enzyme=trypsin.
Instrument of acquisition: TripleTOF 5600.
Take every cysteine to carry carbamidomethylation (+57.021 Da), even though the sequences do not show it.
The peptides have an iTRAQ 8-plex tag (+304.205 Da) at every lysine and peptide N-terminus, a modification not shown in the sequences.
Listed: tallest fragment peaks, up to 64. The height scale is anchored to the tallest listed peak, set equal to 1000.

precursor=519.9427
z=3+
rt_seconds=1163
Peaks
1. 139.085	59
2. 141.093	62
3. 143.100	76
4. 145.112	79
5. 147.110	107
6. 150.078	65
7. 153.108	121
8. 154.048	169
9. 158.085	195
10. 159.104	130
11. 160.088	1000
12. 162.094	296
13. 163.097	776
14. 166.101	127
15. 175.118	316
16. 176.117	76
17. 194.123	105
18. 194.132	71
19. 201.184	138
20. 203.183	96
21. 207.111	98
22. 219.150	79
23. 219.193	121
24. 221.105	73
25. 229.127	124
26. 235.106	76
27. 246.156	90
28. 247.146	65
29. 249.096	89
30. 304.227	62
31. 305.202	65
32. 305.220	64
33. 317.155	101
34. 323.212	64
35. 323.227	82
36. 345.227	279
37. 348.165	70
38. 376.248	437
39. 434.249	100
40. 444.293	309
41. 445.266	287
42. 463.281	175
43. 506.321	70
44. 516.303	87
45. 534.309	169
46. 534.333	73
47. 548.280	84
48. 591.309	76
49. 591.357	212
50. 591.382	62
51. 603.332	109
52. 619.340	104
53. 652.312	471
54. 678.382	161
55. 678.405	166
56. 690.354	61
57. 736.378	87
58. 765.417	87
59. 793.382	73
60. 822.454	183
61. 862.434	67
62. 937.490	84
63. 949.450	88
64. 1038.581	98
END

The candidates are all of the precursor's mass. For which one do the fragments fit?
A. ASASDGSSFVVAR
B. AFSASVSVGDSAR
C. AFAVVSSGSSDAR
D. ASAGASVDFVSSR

Candidate A.

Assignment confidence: 99%
Peak identities:
175.118  y1
246.156  y2
345.227  y3
444.293  y4
591.357  y5
678.405  y6
765.417  y7
822.454  y8
937.490  y9
548.280  y11++
376.248  b1
463.281  b2
534.309  b3
736.378  b5
229.127  y2-NH3
445.266  b2-H2O
516.303  b3-H2O
603.332  b4-H2O
862.434  b7-H2O
949.450  b8-H2O
506.321  a3